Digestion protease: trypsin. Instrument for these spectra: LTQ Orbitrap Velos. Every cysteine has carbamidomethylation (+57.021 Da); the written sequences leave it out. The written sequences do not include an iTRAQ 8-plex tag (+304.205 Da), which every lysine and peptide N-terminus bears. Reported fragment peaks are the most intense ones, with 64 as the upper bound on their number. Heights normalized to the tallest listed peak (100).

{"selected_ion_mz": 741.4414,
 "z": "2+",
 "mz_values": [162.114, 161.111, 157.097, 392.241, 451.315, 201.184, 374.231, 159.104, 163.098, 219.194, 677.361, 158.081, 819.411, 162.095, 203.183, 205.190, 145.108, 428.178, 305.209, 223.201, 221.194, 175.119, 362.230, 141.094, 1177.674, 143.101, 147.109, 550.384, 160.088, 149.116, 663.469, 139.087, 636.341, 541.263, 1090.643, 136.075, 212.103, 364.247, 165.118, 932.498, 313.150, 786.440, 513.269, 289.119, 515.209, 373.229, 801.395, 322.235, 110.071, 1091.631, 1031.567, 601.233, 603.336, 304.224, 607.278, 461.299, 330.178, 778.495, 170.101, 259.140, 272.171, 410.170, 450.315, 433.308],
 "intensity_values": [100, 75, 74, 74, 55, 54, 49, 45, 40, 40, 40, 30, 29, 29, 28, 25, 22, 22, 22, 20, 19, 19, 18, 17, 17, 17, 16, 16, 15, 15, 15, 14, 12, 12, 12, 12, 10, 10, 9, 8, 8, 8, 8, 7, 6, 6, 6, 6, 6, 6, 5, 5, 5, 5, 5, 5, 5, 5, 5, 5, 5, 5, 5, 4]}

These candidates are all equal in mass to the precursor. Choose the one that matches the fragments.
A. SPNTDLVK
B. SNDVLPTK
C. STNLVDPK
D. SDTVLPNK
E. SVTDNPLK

A, that is, SPNTDLVK.

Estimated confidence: 99%
Identified fragments: 392.241 (b1); 451.315 (y1); 819.411 (b5); 305.209 (cleaved tag); 550.384 (y2); 663.469 (y3); 1090.643 (y7); 364.247 (a1); 932.498 (b6); 801.395 (b5-H2O); 1031.567 (b7); 603.336 (b3); 461.299 (a2); 778.495 (y4); 433.308 (y1-H2O)